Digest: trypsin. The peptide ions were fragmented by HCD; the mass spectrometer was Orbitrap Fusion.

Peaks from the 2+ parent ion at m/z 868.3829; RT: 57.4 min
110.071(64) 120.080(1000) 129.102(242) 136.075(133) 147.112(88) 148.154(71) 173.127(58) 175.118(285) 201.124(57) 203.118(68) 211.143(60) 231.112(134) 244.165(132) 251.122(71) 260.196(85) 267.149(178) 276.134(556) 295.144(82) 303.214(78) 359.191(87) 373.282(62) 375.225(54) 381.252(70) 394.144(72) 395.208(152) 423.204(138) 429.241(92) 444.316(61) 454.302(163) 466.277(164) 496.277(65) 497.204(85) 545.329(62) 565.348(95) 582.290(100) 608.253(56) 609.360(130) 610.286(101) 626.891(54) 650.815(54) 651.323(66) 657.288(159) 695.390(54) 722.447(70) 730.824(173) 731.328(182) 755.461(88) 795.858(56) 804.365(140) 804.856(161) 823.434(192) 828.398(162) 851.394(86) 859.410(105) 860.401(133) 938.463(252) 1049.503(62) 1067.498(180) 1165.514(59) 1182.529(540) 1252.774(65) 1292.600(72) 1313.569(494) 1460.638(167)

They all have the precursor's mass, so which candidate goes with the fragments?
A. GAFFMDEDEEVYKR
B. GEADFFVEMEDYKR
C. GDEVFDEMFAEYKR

Answer: A, GAFFMDEDEEVYKR. Match counts for b and y ions: 15 for A, 3 for B and 3 for C.

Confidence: very strong, 99%
Interpreted peaks: F immonium at 120.080, Y immonium at 136.075, y1 at 175.118, FF-CO internal at 267.149, b3 at 276.134, FF internal at 295.144, y2 at 303.214, FMD internal at 394.144, a4 at 395.208, b4 at 423.204, y3 at 466.277, y4 at 565.348, y10²⁺ at 657.288, y11²⁺ at 730.824, y11²⁺ isotope at 731.328, y12²⁺ at 804.365, y6 at 823.434, y7 at 938.463, y8-H2O at 1049.503, y8 at 1067.498, y9-NH3 at 1165.514, y9 at 1182.529, y10 at 1313.569, y11 at 1460.638